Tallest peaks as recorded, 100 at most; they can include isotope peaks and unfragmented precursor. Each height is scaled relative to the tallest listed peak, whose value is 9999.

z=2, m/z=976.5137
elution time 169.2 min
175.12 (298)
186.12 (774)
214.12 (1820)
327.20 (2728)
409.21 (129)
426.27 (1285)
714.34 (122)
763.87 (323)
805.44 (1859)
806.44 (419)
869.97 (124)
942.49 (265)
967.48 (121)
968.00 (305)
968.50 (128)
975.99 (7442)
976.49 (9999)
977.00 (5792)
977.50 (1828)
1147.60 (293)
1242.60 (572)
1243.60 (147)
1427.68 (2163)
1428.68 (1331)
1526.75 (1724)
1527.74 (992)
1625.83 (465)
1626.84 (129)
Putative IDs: {"NVLVVGQGNEHPWLFSR": "99%"}
Elemental formula: C89H134N26O24
Theoretical neutral mass: 1951.0064 Da
Mass error: +3.3 ppm
Matched intensity: 42%
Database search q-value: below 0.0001
Measured neutral mass: 1951.013 Da
Ions assigned:
175.12,y1
186.12,a2
214.12,b2
327.20,b3
409.21,y3
426.27,b4
714.34,y12^2
763.87,y13^2
805.44,y6
806.44,y6 iso1
869.97,y15^2
942.49,y7
968.00,parent-17^2
968.50,parent-17^2 iso1
1147.60,b11
1242.60,y10
1243.60,y10 iso1
1427.68,y12
1428.68,y12 iso1
1526.75,y13
1527.74,y13 iso1
1625.83,y14
1626.84,y14 iso1

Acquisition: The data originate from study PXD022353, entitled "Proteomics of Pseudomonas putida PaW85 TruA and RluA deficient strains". Sample: Pseudomonas putida KT2440. Conditions of this sample: strain: PaW85 (KT2440 isogenic); material: whole cells; genotype: rluA deletion; medium: M9 glucose + casamino acids; time: mid-log phase. The protease used was trypsin. Tandem mass spectra were obtained on LTQ Orbitrap XL.